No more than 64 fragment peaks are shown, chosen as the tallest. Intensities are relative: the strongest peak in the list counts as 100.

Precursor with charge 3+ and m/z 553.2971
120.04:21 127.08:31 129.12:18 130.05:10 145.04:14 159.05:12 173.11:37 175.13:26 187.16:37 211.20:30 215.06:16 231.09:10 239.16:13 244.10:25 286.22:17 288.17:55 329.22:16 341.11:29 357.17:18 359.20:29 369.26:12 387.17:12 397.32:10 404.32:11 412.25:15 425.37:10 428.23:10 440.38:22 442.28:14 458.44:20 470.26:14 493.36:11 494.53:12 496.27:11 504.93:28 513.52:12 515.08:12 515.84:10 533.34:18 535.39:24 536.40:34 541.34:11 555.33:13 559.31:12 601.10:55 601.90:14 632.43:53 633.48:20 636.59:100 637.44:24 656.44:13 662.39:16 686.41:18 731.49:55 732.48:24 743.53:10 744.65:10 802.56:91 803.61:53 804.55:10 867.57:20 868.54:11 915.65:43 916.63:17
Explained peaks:
- y1, 175.13
- y3, 404.32
- y4, 533.34
- y5, 632.43
- y6, 731.49
- y7, 802.56
- y8, 915.65
- y8 2+, 458.44
- y9 2+, 515.08
- y11 2+, 601.10
- y12 2+, 636.59
- y14 2+, 743.53
- b2, 173.11
- b3, 288.17
- b4, 387.17
- y2-NH3, 286.22
- b11-H2O 2+, 504.93
- a4, 359.20
- y5 iso1, 633.48
- y6 iso1, 732.48
- y7 iso1, 803.61
- y8 iso1, 916.63
Rank 1: GDDVAGDLLAVVETKR
Chance of being right: 0.99
Mods: none
Calculated mass: 1656.8683 Da
Precursor mass error: +0.7 ppm
Backbone bonds with an ion: 12 of 15
From protein: mannosyl-oligosaccharide glucosidase (TGME49_242020, S8GPY2)
Precursor neutral mass: 1656.869 Da
Order taken from the database: G1-D2, G6-D7, T14-K15

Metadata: In terms of species, the sample is from Toxoplasma gondii. The digesting enzyme was trypsin. The instrument used was Orbitrap Eclipse. Fragment m/z values are accurate only to about 0.5.